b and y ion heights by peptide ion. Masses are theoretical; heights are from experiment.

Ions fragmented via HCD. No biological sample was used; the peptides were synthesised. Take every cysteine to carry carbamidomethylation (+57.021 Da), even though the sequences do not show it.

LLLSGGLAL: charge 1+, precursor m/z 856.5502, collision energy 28
• pk 203.139 8 = y2
• pk 227.175 32 = b2
• pk 316.223 2 = y3
• pk 340.259 15 = b3
• pk 373.245 2 = y4
• pk 427.292 13 = b4
• pk 430.266 8 = y5
• pk 484.313 6 = b5
• pk 517.298 23 = y6
• pk 541.334 100 = b6
• pk 630.382 22 = y7
• pk 654.419 54 = b7
• pk 725.456 54 = b8
• pk 743.466 4 = y8

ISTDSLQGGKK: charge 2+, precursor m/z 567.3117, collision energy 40
• pk 147.113 69 = y1
• pk 201.123 53 = b2
• pk 332.229 17 = y3
• pk 389.251 67 = y4
• pk 416.730 17 = y8²⁺
• pk 467.254 16 = y9²⁺
• pk 510.770 23 = y10²⁺
• pk 517.309 23 = y5
• pk 630.393 24 = y6
• pk 717.425 63 = y7
• pk 832.452 55 = y8
• pk 933.500 74 = y9
• pk 1020.532 100 = y10

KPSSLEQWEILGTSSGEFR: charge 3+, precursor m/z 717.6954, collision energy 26
• pk 175.119 2 = y1
• pk 226.119 1 = y3²⁺
• pk 226.155 1 = b2
• pk 313.187 1 = b3
• pk 322.187 6 = y2
• pk 385.706 1 = b7²⁺
• pk 392.185 1 = y7²⁺
• pk 400.219 1 = b4
• pk 451.230 1 = y3
• pk 477.238 4 = y9²⁺
• pk 478.745 5 = b8²⁺
• pk 508.251 13 = y4
• pk 513.303 2 = b5
• pk 533.780 1 = y10²⁺
• pk 543.267 21 = b9²⁺
• pk 595.283 17 = y5
• pk 599.809 19 = b10²⁺
• pk 642.346 5 = b6
• pk 656.351 6 = b11²⁺
• pk 682.315 22 = y6
• pk 684.862 3 = b12²⁺
• pk 735.385 2 = b13²⁺
• pk 770.404 15 = b7
• pk 783.363 22 = y7
• pk 840.385 100 = y8
• pk 953.469 31 = y9
• pk 956.484 9 = b8
• pk 1066.553 8 = y10
• pk 1085.526 33 = b9
• pk 1195.595 2 = y11
• pk 1198.610 27 = b10
• pk 1311.694 4 = b11
• pk 1368.716 1 = b12

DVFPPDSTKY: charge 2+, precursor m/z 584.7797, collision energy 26
• pk 182.081 10 = y1
• pk 215.103 34 = b2
• pk 310.176 1 = y2
• pk 355.671 2 = y6²⁺
• pk 362.171 11 = b3
• pk 404.198 42 = y7²⁺
• pk 411.224 1 = y3
• pk 459.224 2 = b4
• pk 477.732 42 = y8²⁺
• pk 613.283 1 = y5
• pk 710.336 21 = y6
• pk 807.388 100 = y7
• pk 859.383 1 = b8
• pk 954.457 23 = y8
• pk 987.478 3 = b9

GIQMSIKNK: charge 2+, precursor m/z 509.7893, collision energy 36
• pk 147.113 42 = y1
• pk 171.113 69 = b2
• pk 261.156 100 = y2
• pk 295.187 5 = y5²⁺
• pk 299.171 62 = b3
• pk 389.251 76 = y3
• pk 424.737 5 = y7²⁺
• pk 502.335 30 = y4
• pk 589.367 95 = y5
• pk 720.407 89 = y6
• pk 848.466 39 = y7

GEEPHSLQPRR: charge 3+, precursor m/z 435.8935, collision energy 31
• pk 175.119 7 = y1
• pk 187.071 25 = b2
• pk 316.114 2 = b3
• pk 335.211 3 = y5²⁺
• pk 378.727 19 = y6²⁺
• pk 428.273 2 = y3
• pk 447.257 30 = y7²⁺
• pk 495.783 100 = y8²⁺
• pk 560.305 19 = y9²⁺
• pk 669.415 1 = y5
• pk 756.448 2 = y6

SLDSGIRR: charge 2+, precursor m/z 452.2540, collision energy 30
• pk 175.119 32 = y1
• pk 201.123 16 = b2
• pk 294.682 100 = y5²⁺
• pk 316.150 2 = b3
• pk 331.220 3 = y2
• pk 352.196 14 = y6²⁺
• pk 408.738 9 = y7²⁺
• pk 588.358 7 = y5
• pk 703.385 14 = y6
• pk 729.389 8 = b7